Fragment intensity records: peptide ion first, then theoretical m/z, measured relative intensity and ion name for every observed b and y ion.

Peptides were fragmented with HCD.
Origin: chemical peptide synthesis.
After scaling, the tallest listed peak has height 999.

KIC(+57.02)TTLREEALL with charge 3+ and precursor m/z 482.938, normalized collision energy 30
132.102 769 y1
242.186 40 b2
245.186 61 y2
402.217 12 b3
501.774 19 b8^2
566.295 300 b9^2
601.814 999 b10^2
658.356 488 b11^2
717.396 11 b6
1131.583 12 b9
1202.620 66 b10

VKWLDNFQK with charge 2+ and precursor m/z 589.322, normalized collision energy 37
147.113 226 y1
228.171 460 b2
275.171 286 y2
414.250 283 b3
422.240 322 y3
527.334 23 b4
536.283 469 y4
539.788 158 y8^2
642.361 25 b5
651.310 564 y5
756.404 23 b6
764.394 671 y6
903.472 19 b7
950.473 999 y7
1078.568 36 y8

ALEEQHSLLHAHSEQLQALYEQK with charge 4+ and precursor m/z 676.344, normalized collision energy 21
147.113 32 y1
185.128 130 b2
275.171 57 y2
284.142 17 y4^2
314.171 22 b3
340.684 87 y5^2
376.203 66 y6^2
404.214 63 y3
440.232 104 y7^2
443.214 12 b4
454.727 12 b8^2
496.774 88 y8^2
528.258 21 b14^3
560.803 21 y9^2
567.277 436 y4
570.945 436 b15^3
571.272 411 b5
579.799 8 b10^2
598.976 6 y15^3
608.639 303 b16^3
615.317 44 b11^2
651.326 999 b17^3
665.681 12 y17^3
668.841 9 y11^2
675.005 583 b18^3
680.361 367 y5
683.847 19 b12^2
708.331 6 b6
711.368 19 y18^3
712.699 74 b19^3
727.363 10 b13^2
751.398 733 y6
754.054 8 y19^3
767.054 23 b20^3
772.889 7 y13^2
791.884 112 b14^2
797.068 57 y20^3
810.068 21 b21^3
840.082 373 y21^3
841.418 38 y14^2
852.754 14 b22^3
855.913 526 b15^2
877.777 19 y22^3
879.457 284 y7
912.455 419 b16^2
976.485 120 b17^2
992.541 38 y8
1012.003 170 b18^2
1021.531 9 b9
1068.545 38 b19^2
1120.600 7 y9

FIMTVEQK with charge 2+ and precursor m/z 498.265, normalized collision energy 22
147.113 12 y1
261.160 360 b2
275.171 18 y2
368.189 40 y6^2
392.200 27 b3
404.214 25 y3
424.731 17 y7^2
493.248 10 b4
503.282 40 y4
592.316 5 b5
604.330 169 y5
721.359 6 b6
735.371 999 y6
848.455 42 y7

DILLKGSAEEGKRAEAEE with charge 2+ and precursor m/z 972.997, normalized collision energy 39
148.060 25 y1
229.118 999 b2
342.202 411 b3
640.403 21 b6
704.321 48 y6
745.858 110 y14^2
802.400 24 y15^2
832.416 23 y7
889.437 195 y8
1018.480 129 y9
1147.523 61 y10
1218.560 85 y11
1305.592 71 y12
1362.613 350 y13
1490.708 106 y14

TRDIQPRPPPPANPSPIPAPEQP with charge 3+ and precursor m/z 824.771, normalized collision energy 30
116.071 225 y1
244.129 284 y2
258.156 23 b2
373.183 95 b3
470.225 326 y4
541.262 27 y5
614.326 27 b5
638.314 144 y6
663.867 62 b12^2
720.889 181 b13^2
812.931 203 b15^2
861.458 101 b16^2
867.480 47 b7
918.000 922 b17^2
966.526 141 b18^2
1002.045 999 b19^2
1115.092 278 b21^2
1179.122 150 b22^2

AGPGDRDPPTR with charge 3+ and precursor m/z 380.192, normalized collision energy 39
129.066 94 b2
175.119 235 y1
187.113 4 y3^2
235.640 25 y4^2
276.167 35 y2
371.204 70 y6^2
373.219 145 y3
428.717 10 y7^2
457.228 155 y8^2
470.272 999 y4
505.754 9 y9^2
534.265 12 y10^2
585.299 9 y5

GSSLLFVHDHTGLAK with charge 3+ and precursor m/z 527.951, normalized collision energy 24
145.061 149 b2
147.113 41 y1
218.150 24 y2
232.093 37 b3
313.685 9 y6^2
345.177 70 b4
371.198 21 y7^2
439.728 116 y8^2
458.261 43 b5
489.262 145 y9^2
562.796 624 y10^2
605.329 14 b6
619.338 999 y11^2
626.362 16 y6
675.880 386 y12^2
718.370 20 b14^2
719.396 768 y13^2
741.389 35 y7
878.448 46 y8
977.516 15 y9
1124.585 11 y10

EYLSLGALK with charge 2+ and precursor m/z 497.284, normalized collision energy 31
147.113 97 y1
260.197 143 y2
293.113 132 b2
331.234 48 y3
351.231 33 y7^2
388.255 368 y4
493.229 25 b4
501.340 284 y5
588.372 999 y6
701.456 510 y7
864.519 36 y8

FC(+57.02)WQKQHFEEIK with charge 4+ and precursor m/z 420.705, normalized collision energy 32
147.113 960 y1
260.197 999 y2
308.106 478 b2
333.179 77 y5^2
389.239 121 y3
401.708 153 y6^2
458.238 82 y10^3
508.232 196 b7^2
511.582 366 y11^3
518.282 412 y4
529.785 177 y8^2
581.766 58 b8^2
593.814 100 y9^2
646.287 86 b9^2
665.350 585 y5
686.854 100 y10^2
710.809 69 b10^2
802.409 272 y6
878.398 48 b6
930.468 78 y7

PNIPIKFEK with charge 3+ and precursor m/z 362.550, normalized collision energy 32
147.113 435 y1
212.103 999 b2
276.155 215 y2
325.187 653 b3
381.231 303 y6^2
422.240 276 b4
423.224 507 y3
551.319 373 y4
664.403 144 y5
761.456 440 y6

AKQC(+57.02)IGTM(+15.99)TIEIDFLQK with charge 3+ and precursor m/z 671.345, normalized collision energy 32
147.113 112 y1
200.139 122 b2
275.171 136 y2
328.198 64 b3
388.255 115 y3
453.712 21 b8^2
488.229 69 b4
504.236 73 b9^2
535.324 190 y4
601.313 185 b5
627.326 22 y10^2
650.351 298 y5
658.334 53 b6
759.382 91 b7
763.435 372 y6
892.477 999 y7
906.417 82 b8
1005.562 175 y8
1007.465 121 b9
1106.609 132 y9

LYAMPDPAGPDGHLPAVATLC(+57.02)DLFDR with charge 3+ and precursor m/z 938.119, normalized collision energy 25
175.119 57 y1
277.155 276 b2
348.192 911 b3
437.214 9 y3
479.232 163 b4
550.298 22 y4
661.795 17 b13^2
665.325 14 y5
689.345 89 y12^2
691.312 26 b6
718.337 20 b14^2
745.887 15 y13^2
802.382 15 b16^2
825.356 41 y6
851.917 13 b17^2
900.441 18 y16^2
948.967 16 y17^2
977.478 51 y18^2
1039.488 49 y8
1061.523 381 y20^2
1110.525 56 y9
1119.036 37 y21^2
1128.503 14 b11
1167.563 999 y22^2
1209.593 20 y10
1233.083 70 y23^2
1268.602 155 y24^2
1377.683 140 y12
1435.667 24 b14